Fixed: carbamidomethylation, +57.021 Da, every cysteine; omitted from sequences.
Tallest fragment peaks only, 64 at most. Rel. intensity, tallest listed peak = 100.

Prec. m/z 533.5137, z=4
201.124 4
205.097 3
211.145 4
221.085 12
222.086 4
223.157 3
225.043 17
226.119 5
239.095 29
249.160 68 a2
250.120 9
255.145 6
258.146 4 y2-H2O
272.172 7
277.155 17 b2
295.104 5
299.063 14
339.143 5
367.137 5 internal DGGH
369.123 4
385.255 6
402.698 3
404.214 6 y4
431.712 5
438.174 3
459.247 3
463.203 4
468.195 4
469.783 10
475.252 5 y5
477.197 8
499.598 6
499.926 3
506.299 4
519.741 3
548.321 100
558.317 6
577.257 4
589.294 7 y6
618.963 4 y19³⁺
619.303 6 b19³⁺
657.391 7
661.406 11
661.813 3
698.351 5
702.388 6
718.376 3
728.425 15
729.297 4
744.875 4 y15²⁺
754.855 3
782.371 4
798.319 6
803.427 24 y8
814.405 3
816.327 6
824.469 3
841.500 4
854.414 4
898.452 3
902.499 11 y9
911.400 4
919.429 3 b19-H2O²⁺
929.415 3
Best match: YLDGGHASGFSHVTINAGAEK (fairly high)
Calculated monoisotopic mass: 2130.0130 Da
Intensity explained: 29%
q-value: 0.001
Protein: Gelsolin-like (LOC113510220, A0ABM3M9J1)
Protein positions: 116-136
Measured neutral mass: 2130.026 Da
Probable second peptide in the scan: GAPLAVVHFR [z=2] - b3 (226.119) | y3 (459.247) | y4 (558.317) | y6 (728.425) | y7 (841.500)

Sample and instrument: The biological material was derived from Galleria mellonella. Saliva diluted in Tris-Cl/NaCl/DTT/glycerol buffer; tryptic peptides separated on Easy-nLC 1000 with PepMap C18 (15 cm), 60 min gradient; Q Exactive HF, data-dependent top-15 HCD, positive mode; Sequest/Proteome Discoverer search. Recorded for this sample: material: saliva; time: larva; medium: beeswax. Proteins were digested with trypsin. Recorded on Q Exactive HF.